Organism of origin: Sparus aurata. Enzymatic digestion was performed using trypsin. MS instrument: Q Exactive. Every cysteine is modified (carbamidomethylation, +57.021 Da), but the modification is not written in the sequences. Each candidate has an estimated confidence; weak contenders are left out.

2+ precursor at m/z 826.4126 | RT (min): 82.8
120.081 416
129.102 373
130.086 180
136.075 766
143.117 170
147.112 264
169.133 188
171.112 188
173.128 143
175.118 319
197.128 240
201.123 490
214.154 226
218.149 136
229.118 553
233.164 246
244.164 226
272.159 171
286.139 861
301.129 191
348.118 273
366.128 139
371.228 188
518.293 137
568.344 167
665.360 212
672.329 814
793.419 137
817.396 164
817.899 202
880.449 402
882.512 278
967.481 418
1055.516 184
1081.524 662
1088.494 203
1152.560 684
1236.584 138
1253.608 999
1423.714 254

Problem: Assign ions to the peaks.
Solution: immonium F at 120.081, GL-CO internal at 143.117, GL internal at 171.112, y1+ at 175.118, a2+ at 201.123, b2+ at 229.118, GLT internal at 272.159, b3+ at 286.139, y4+ at 518.293, y5+ at 665.360, y6+ at 793.419, p-NH3++ at 817.899, y7+ at 880.449, y8+ at 967.481, y9+ at 1081.524, y10+ at 1152.560, y11-NH3+ at 1236.584, y11+ at 1253.608, y13+ at 1423.714

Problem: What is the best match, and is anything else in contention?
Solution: VEGLTANSSQFTLER
How sure: highly likely, 90%

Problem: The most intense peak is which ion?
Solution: The m/z 1253.608 peak is y11+, meaning the last 11 residues (TANSSQFTLER), charge 1+.